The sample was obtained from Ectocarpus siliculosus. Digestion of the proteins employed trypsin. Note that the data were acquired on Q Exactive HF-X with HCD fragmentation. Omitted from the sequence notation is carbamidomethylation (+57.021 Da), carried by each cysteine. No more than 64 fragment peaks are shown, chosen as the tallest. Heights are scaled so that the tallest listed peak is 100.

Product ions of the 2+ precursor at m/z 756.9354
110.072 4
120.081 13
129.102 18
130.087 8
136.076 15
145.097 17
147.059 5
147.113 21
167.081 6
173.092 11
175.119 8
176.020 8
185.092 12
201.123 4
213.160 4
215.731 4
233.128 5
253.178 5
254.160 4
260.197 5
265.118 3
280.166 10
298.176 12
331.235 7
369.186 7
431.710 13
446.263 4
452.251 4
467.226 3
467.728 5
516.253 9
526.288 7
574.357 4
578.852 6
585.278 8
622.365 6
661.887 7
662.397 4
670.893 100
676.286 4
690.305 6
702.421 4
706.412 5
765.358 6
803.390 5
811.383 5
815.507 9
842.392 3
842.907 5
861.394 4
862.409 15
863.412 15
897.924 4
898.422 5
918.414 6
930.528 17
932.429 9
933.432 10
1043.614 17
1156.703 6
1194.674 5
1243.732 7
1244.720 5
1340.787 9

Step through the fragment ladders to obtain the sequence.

Neutral precursor mass: 1511.856 Da, from m/z 756.9354 at charge 2+.

Reading the y ions from the C-terminus, with water plus a proton (19.018) as the start:
y1 147.113: +128.095 = K
y2 260.197: +113.084 = L/I
y3 331.235: +71.038 = A
y4 446.263: +115.028 = D
y5 574.357: +128.094 = K
y6 702.421: +128.064 = Q
y7 815.507: +113.086 = L/I
y8 930.528: +115.021 = D
y9 1043.614: +113.086 = L/I
y10 1156.703: +113.089 = L/I
y11 1243.732: +87.029 = S
y12 1340.787: +97.055 = P
The whole peptide (MH+) lies 172.08 above the last y ion, matching a mass that would fit A + T

From these steps alone: [gap 172.08]PSLLDLQKDALK. I and L are not distinguished.

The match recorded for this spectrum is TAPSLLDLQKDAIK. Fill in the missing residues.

172.08: TA, 172.085 by calculation
Calculated mass 1511.856 Da; observed 1511.856 Da.

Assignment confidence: very high, 99%
Marked peaks:
| m/z | ion |
|---|---|
| 129.102 | y1-H2O |
| 130.087 | y1-NH3 |
| 145.097 | a2 |
| 147.113 | y1 |
| 167.081 | PS-H2O internal |
| 173.092 | b2 |
| 185.092 | PS internal |
| 201.123 | SL internal |
| 260.197 | y2 |
| 280.166 | PSL-H2O internal |
| 298.176 | PSL internal |
| 331.235 | y3 |
| 446.263 | y4 |
| 452.251 | b5-H2O |
| 526.288 | PSLLD internal |
| 574.357 | y5 |
| 578.852 | y10++ |
| 622.365 | y11++ |
| 661.887 | y12-H2O++ |
| 670.893 | y12++ |
| 702.421 | y6 |
| 706.412 | y13++ |
| 815.507 | y7 |
| 930.528 | y8 |
| 1043.614 | y9 |
| 1156.703 | y10 |
| 1243.732 | y11 |
| 1340.787 | y12 |